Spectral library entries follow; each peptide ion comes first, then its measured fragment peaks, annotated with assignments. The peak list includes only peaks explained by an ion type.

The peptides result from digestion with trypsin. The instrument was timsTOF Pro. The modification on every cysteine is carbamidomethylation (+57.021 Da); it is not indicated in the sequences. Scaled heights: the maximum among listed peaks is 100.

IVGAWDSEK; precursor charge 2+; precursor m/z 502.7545
345.176	3	y3-H2O
363.185	16	y3
478.214	18	y4
647.260	4	y5-NH3
664.291	35	y5
735.327	13	y6
792.350	100	y7
873.407	5	y8-H2O
891.417	29	y8
Conf.: 99%